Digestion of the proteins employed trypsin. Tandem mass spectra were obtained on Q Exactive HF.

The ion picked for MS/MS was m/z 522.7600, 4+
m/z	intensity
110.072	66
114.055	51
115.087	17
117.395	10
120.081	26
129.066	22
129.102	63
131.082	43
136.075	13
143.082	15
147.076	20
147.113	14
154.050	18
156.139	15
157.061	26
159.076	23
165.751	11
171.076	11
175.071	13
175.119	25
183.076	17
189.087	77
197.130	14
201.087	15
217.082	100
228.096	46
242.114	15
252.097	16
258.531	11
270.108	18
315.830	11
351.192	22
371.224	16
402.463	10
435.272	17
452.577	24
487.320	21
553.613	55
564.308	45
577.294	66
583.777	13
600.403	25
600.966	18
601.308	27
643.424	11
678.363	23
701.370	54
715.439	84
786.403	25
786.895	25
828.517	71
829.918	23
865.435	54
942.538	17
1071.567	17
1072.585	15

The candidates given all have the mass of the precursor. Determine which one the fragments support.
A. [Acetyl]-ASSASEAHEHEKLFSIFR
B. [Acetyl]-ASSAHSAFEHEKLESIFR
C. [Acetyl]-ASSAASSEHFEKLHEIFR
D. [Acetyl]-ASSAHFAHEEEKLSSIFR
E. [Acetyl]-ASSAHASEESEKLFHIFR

Answer: C

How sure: very strong, 99%
Fragment annotation: 217.082 [internal SE] | 189.087 [internal SE-28] | 110.072 [imm. H] | 577.294 [y14^3] | 553.613 [y13^3] | 701.370 [y5] | 865.435 [y14^2] | 114.055 [b1] | 564.308 [y4] | 131.082 [internal SA-28] | 157.061 [internal SS-18] | 120.081 [imm. F] | 786.403 [y12^2] | 175.119 [y1] | 452.577 [y10^3] | 829.918 [y13^2] | 159.076 [internal SA] | 678.363 [y10^2] | 351.192 [y5^2] | 147.076 [internal SS-28] | 600.966 [y15^3] | 270.108 [b3-18] | 942.538 [y7] | 115.087 [internal AA-28] | 183.076 [b2-18] | 435.272 [y3] | 201.087 [b2] | 143.082 [internal AA] | 175.071 [internal SS]